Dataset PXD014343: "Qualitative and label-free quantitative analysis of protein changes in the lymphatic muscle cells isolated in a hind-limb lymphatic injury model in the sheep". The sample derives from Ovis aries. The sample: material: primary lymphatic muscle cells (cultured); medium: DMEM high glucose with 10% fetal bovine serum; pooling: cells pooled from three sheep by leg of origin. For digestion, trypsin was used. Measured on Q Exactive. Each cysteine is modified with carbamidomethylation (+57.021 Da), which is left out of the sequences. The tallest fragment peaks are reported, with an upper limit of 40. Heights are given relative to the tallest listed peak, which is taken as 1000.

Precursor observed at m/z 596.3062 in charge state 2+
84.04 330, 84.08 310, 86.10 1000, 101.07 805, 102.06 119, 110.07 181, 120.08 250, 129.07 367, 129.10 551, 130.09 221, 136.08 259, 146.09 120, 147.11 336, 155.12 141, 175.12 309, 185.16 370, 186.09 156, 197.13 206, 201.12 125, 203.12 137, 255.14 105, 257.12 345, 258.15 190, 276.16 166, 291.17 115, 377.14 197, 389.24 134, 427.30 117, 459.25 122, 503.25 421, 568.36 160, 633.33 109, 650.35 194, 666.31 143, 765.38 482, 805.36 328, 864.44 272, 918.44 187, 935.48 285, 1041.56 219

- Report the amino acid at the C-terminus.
  K = lysine.

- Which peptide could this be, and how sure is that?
  AGQAVDNFIEK (prob. 0.99)

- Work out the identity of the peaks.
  {"84.04": "imm. E-H2O", "84.08": "imm. K-NH3", "86.10": "imm. L/I", "101.07": "a2", "102.06": "imm. E", "120.08": "imm. F", "129.07": "b2", "129.10": "y1-H2O", "130.09": "y1-NH3", "147.11": "y1", "186.09": "int(GQ)", "257.12": "b3", "258.15": "y2-H2O", "276.16": "y2", "377.14": "int(DNF)", "389.24": "y3", "633.33": "y5-NH3", "650.35": "y5", "765.38": "y6", "864.44": "y7", "935.48": "y8"}

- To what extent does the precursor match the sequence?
  The calculated value is m/z 596.3039, and the resulting error is +3.9 ppm.

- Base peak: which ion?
  The ion at m/z 86.10 is imm. L/I, corresponding to the immonium ion of leucine or isoleucine.

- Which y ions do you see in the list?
  y1, y2, y3, y5, y6, y7 and y8.